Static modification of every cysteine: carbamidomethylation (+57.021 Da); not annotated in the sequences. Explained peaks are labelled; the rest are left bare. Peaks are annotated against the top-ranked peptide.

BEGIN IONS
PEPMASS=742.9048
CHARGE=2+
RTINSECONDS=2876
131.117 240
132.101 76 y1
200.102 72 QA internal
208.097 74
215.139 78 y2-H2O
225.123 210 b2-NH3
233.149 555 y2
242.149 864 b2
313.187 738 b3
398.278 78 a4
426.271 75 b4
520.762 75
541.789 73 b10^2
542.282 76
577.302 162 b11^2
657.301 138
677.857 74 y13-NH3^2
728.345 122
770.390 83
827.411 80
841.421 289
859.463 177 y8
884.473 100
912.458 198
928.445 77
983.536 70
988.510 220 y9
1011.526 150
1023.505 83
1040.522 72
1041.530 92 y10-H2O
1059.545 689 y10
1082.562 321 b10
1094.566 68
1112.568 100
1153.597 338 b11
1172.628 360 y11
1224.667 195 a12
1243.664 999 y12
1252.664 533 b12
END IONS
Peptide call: IQAIAENRADAVTL, probability 0.98
Modifications: none; Molecular formula: C63H109N19O22; Calculated monoisotopic mass: 1483.7995 Da; Precursor error: -3.0 ppm; Explained intensity: 77%; Bond coverage: 9 of 13; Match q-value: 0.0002; Organism: Homo sapiens; Measured neutral mass: 1483.795 Da; Order not shown by the fragments: I1-Q2, N7-D10

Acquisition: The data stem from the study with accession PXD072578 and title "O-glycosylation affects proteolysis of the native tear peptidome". Sample species: Homo sapiens. Experimental condition: material: tear fluid; extract: endogenous peptides (10 kDa filtrate). Protease: none. Recorded with HCD fragmentation (instrument: Orbitrap Eclipse).